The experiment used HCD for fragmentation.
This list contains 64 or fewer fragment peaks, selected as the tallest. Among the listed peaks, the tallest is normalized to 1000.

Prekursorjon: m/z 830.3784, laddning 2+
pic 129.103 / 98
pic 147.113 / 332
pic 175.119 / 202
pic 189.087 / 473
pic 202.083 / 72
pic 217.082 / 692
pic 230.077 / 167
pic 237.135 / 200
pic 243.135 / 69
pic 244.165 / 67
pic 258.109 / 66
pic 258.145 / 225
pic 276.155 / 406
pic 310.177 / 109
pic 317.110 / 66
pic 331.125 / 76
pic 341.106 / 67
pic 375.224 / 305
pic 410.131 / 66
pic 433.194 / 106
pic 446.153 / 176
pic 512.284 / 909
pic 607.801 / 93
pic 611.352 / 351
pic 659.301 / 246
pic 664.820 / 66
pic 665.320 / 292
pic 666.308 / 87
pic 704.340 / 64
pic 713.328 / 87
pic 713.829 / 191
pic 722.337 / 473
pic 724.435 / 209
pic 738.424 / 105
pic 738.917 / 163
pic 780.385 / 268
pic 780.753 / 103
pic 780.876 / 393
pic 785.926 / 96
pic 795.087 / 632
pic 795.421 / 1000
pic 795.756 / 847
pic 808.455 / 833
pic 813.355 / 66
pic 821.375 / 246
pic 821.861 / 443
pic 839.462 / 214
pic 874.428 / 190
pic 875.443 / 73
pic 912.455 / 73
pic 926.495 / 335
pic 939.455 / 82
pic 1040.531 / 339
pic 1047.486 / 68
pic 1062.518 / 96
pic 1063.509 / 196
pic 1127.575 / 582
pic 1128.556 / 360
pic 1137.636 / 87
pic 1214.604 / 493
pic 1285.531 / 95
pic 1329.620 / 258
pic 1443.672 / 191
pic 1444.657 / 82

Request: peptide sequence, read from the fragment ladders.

With m/z 830.3784 and charge 2+, the precursor has a neutral mass of 1658.742 Da.

y ions: C-terminus first, starting mass water plus a proton (19.018):
y1 147.113: +128.095 = K
y2 276.155: +129.042 = E
y3 375.224: +99.069 = V
y4 512.284: +137.060 = H
y5 611.352: +99.068 = V
y6 724.435: +113.083 = L/I
y7 839.462: +115.027 = D
y8 926.495: +87.033 = S
y9 1040.531: +114.036 = N
y10 1127.575: +87.044 = S
y11 1214.604: +87.029 = S
y12 1329.620: +115.016 = perhaps D
y13 1443.672: +114.052 = N
Remaining mass between the last y ion and MH+: 216.08 = a mass that would fit D + T, or E + S

Reading the b ions from the N-terminus, with a proton (1.007) as the start:
b2 217.082: +216.075 = a mass that would fit D + T, or E + S
b3 331.125: +114.043 = N
b4 446.153: +115.028 = perhaps D
b 1285.531: +839.378 = a stretch of undetermined residues
Final b -> MH+ less water: 356.21 = a stretch of undetermined residues

So far the sequence reads [gap 216.075]N[gap 115.028]SSNSDLVHVEK, with masses in place of the unread parts. L is written for L/I.

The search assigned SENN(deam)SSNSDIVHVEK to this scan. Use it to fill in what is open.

216.075 = SE (calculated 216.075)
115.028 = N(deam) (calculated 115.027)
The whole peptide comes to 1658.738 Da, against 1658.742 measured.

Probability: 99%
Labelled peaks:
y1-H2O 129.103
y1 147.113
a2 189.087
int. SN 202.083
b2 217.082
int. NN(deam) 230.077
int. VH 237.135
y2-H2O 258.145
y2 276.155
int. NN(deam)S 317.110
b3 331.125
y3 375.224
b4 446.153
y4 512.284
y11 2+ 607.801
y5 611.352
y12 2+ 665.320
y13-H2O 2+ 713.328
y13-NH3 2+ 713.829
y13 2+ 722.337
y6 724.435
precursor-H2O 2+ 821.375
precursor-NH3 2+ 821.861
y7 839.462
y8 926.495
y9 1040.531
y10 1127.575
y11 1214.604
b12 1285.531
y12 1329.620
y13 1443.672